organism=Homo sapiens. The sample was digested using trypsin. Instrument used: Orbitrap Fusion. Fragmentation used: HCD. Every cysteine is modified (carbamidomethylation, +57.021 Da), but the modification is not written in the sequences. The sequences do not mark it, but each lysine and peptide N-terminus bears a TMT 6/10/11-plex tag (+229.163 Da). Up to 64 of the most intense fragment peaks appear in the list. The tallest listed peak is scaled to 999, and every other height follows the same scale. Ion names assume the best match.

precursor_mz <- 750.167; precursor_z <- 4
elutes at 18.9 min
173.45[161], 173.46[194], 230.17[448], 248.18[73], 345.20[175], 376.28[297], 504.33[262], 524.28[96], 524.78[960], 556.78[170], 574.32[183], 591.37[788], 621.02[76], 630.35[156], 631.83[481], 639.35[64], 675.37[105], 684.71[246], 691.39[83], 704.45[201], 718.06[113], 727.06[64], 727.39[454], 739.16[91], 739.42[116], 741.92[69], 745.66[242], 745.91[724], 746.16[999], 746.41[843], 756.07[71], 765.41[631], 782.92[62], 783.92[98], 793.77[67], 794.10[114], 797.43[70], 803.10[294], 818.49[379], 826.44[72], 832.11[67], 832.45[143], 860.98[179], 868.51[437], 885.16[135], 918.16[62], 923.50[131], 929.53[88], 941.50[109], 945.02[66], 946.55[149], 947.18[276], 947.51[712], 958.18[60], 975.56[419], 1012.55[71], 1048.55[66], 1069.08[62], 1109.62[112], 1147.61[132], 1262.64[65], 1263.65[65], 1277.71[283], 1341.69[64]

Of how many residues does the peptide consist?
Residue count: 18.

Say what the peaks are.
y1	376.28
y2	504.33
y3	591.37
y4	704.45
y5	818.49
y6	946.55
y7	1109.62
y9	1277.71
y9++	639.35
y11++	868.51
y13++	975.56
y17+++	885.16
b1	345.20
b5	1048.55
b5++	524.78
b6	1147.61
b6++	574.32
b7	1262.64
b7++	631.83
b9++	860.98
b11++	945.02
b11+++	630.35
b12+++	684.71
b13+++	727.39
b14+++	765.41
b15+++	803.10
b16+++	832.11
y6-NH3	929.53
prec-H2O++++	745.66
prec-NH3++++	745.91
tag ion	230.17
prec-NH3++++ isotope	746.16
prec-NH3++++ 2nd isotope	746.41
b16+++ isotope	832.45
b7 isotope	1263.65

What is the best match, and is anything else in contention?
1) DCKADVDTKPAYQNLSQK 0.99

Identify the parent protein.
Biorientation of chromosomes in cell division protein 1-like 2 (BOD1L2, Q8IYS8), residues 58 to 75.

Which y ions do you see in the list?
y1, y2, y3, y4, y5, y6, y7, y9, y11, y13 and y17.

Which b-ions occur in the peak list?
b1, b5, b6, b7, b9, b11, b12, b13, b14, b15 and b16.

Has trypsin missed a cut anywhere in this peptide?
1 in total, after K3.